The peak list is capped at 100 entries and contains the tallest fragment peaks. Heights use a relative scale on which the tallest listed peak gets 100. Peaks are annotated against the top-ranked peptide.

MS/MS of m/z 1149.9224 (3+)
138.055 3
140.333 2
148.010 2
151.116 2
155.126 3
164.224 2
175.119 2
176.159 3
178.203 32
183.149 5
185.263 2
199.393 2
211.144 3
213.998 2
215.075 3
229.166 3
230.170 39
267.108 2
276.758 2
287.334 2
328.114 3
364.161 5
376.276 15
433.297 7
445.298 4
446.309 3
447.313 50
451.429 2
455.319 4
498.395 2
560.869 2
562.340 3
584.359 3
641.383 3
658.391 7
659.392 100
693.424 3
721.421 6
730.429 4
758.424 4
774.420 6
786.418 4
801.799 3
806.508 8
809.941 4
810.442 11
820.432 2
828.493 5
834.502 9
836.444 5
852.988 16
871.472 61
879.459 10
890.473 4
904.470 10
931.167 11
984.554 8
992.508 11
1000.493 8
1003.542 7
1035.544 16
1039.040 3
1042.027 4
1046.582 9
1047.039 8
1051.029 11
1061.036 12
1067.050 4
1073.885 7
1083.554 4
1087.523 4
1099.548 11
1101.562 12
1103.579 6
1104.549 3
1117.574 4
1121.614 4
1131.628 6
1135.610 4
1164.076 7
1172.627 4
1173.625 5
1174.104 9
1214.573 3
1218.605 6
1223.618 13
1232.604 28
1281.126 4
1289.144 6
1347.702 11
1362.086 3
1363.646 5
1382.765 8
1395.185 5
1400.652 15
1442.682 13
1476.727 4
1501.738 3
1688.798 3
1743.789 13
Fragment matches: 376.276 is y(1) | 447.313 is y(2) | 562.340 is y(3) | 659.392 is y(4) | 774.420 is y(5) | 871.472 is y(6) | 984.554 is y(7) | 1121.614 is y(8) | 1347.702 is y(10) | 852.988 is y(11)(2+) | 1003.542 is y(13)(2+) | 1174.104 is y(16)(2+) | 1035.544 is y(21)(3+) | 1073.885 is y(22)(3+) | 1101.562 is b(8) | 1442.682 is b(11) | 1743.789 is b(13) | 1051.029 is b(14)(2+) | 1099.548 is b(15)(2+) | 1164.076 is b(16)(2+) | 1232.604 is b(17)(2+) | 1289.144 is b(18)(2+) | 1395.185 is b(20)(2+) | 641.383 is y(4)-H2O | 1083.554 is b(8)-H2O | 1042.027 is b(14)-H2O(2+) | 183.149 is internal-IP-CO | 211.144 is internal-IP | 267.108 is internal-EH | 328.114 is internal-DDP | 364.161 is internal-PEH | 445.298 is internal-SK(tmt) | 455.319 is internal-K(tmt)P | 584.359 is internal-K(tmt)PE | 721.421 is internal-K(tmt)PEH | 758.424 is internal-PTDSK(tmt) | 1000.493 is internal-PEDWDK(tmt) | 230.170 is intact tag
Best candidate: IDDPTDSK(tmt)PEDWDK(tmt)PEHIPDPDAK(tmt)
Est. probability: 99%
Molecular formula: C144[13C]12H238N33[15N]3O51
Calculated monoisotopic mass: 3446.7450 Da
Matched intensity: 61%
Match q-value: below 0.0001
From protein: Calreticulin (Calr, P14211)
Position in protein: 225-248

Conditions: The sample was taken from Mus musculus. Protease for the digest: trypsin. Note that the data were acquired on Orbitrap Fusion Lumos with HCD fragmentation.